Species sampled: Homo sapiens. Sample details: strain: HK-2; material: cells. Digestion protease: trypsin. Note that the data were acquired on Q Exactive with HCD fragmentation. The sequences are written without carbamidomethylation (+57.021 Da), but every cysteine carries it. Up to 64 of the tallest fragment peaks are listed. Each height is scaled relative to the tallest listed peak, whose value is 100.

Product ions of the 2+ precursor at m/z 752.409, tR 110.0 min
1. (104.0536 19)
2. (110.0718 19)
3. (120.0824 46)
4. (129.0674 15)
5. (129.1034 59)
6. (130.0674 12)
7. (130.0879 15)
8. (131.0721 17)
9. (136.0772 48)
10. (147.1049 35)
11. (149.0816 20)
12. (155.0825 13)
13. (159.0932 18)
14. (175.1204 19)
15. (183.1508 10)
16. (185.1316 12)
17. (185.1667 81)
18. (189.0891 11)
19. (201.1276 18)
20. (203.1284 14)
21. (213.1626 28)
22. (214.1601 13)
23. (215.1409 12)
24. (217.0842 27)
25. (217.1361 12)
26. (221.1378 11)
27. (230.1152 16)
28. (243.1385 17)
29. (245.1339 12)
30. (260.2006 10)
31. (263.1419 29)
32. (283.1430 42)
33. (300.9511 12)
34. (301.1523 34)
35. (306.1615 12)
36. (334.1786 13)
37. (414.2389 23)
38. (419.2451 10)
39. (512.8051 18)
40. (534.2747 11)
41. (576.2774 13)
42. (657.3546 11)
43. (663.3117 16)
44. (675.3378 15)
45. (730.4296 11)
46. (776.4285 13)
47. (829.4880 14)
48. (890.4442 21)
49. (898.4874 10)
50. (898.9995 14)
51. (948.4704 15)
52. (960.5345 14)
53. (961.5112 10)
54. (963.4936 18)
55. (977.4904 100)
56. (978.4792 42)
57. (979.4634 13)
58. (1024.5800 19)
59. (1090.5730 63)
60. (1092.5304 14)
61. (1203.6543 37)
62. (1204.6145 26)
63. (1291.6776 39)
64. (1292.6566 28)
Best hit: ATQLLSNLEDIMR (confidence 99%)
Molecular formula: C63H110N18O22S; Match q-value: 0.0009; Protein: Adhesion G protein-coupled receptor E5 (ADGRE5, P48960); Location: 327-339; Peptide ends: one end was not made by the enzyme
Fragment matches:
m/z 175.12: y(1)+
m/z 306.16: y(2)+
m/z 419.25: y(3)+
m/z 534.27: y(4)+
m/z 663.31: y(5)+
m/z 890.44: y(7)+
m/z 977.49: y(8)+
m/z 1090.57: y(9)+
m/z 1203.65: y(10)+
m/z 301.15: b(3)+
m/z 414.24: b(4)+
m/z 657.35: y(11)-H2O++
m/z 155.08: b(2)-H2O+
m/z 283.14: b(3)-H2O+
m/z 104.05: imm(M)